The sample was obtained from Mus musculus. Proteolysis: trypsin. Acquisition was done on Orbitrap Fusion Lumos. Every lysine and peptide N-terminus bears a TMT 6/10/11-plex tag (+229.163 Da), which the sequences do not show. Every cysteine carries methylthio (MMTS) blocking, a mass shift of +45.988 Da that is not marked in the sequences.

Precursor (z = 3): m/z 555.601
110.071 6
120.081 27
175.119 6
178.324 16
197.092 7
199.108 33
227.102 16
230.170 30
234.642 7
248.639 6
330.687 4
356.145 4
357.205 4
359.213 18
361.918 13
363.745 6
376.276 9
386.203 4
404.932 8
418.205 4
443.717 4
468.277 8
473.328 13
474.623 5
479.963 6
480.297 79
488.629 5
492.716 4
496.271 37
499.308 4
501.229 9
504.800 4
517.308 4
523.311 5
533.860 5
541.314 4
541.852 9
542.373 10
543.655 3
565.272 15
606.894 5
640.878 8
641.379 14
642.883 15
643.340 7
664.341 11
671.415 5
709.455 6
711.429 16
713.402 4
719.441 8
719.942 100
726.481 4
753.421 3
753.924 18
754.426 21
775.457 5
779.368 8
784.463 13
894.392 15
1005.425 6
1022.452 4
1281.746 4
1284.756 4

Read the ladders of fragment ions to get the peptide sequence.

The precursor ion at m/z 555.601 carries charge 3+, so its neutral mass is 1663.781 Da.

The y series goes from the C-terminus, and its starting value is water plus a proton (19.018):
y1 175.119: +156.101 = R
y3 418.205: +243.086 = a gap (could be D + Q, or E + N, or G + W, in either order)
y4 565.272: +147.067 = F
y5 664.341: +99.069 = V
y6 779.368: +115.027 = D
y7 894.392: +115.024 = D
y8 1022.452: +128.060 = Q
From the last y ion up to MH+: 642.34 = unidentified residues

b-ion series, N-terminus onward, starting at 1.007 (a proton):
b1 359.213: +358.206 = E with the terminal +229.16
b2 496.271: +137.058 = H
b3 643.340: +147.069 = F

The steps fix EHFQDDVF<gap 243.086>R, where a mass stands for residues that they leave open.

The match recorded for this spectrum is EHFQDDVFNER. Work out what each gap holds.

Gap 243.086 -> NE (243.086)
Peptide mass: 1663.779 Da (calculated).

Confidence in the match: almost certain, 99%
Peak labels: y1 at 175.119, y3 at 418.205, y4 at 565.272, y5 at 664.341, y6 at 779.368, y7 at 894.392, y8 at 1022.452, b1 at 359.213, b2 at 496.271, b2++ at 248.639, b3 at 643.340, b4++ at 386.203, b5++ at 443.717, b6++ at 501.229, y8-NH3 at 1005.425, b6-NH3++ at 492.716, a2 at 468.277, imm H at 110.071, imm F at 120.081, whole tag at 230.170